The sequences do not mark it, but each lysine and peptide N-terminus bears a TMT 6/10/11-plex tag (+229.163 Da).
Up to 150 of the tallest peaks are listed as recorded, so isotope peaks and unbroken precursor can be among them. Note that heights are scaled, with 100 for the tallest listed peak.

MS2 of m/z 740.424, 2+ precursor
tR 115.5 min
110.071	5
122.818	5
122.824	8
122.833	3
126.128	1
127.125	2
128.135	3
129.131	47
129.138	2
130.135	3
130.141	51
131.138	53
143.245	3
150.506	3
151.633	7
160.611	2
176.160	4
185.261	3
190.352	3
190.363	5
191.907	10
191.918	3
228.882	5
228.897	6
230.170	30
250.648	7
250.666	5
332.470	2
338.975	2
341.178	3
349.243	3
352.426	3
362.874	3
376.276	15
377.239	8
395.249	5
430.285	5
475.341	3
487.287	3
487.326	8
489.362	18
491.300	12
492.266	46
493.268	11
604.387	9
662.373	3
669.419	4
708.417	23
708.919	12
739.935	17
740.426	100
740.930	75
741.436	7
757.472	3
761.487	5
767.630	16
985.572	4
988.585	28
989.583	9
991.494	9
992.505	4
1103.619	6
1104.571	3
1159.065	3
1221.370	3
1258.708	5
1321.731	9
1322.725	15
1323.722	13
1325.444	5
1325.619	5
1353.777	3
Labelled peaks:
376.28 → y1
489.36 → y2
604.39 → y3
988.59 → y7
1103.62 → y8
377.24 → b1
492.27 → b2
662.37 → b4
991.49 → b7
1104.57 → b8
349.24 → a1
740.43 → p^2
230.17 → whole tag
126.13 → reporter ion
127.13 → reporter ion
128.14 → reporter ion
129.13 → reporter ion
129.14 → reporter ion
130.14 → reporter ion
130.14 → reporter ion
131.14 → reporter ion
493.27 → b2 M+1
740.93 → p^2 M+1
741.44 → p^2 M+2
989.58 → y7 M+1
992.51 → b7 M+1
Candidate peptides:
1. FN(+0.98)AVVDDIK (confidence 99%)
Chemical formula: C62[13C]8H112N12[15N]2O20
Share of listed intensity explained: 66%
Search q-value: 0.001
Source protein: Protein translocase subunit SecA (secA, A0AAP8J252)
Residues whose order the peaks leave open: A3-V4, V5-D6

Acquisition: Taxonomy: Lacticaseibacillus rhamnosus. Sample conditions: strain: BS-Pro-8 (KCTC 15876BP); material: bacterial vesicles (extracellular vesicles and cell-derived vesicles, pooled); method: TMT 6-plex, nano-LC C18, Orbitrap Exploris 480; tmt channels: extracellular vesicles and cell-derived vesicles. enzyme=trypsin. Fragmentation was done with HCD.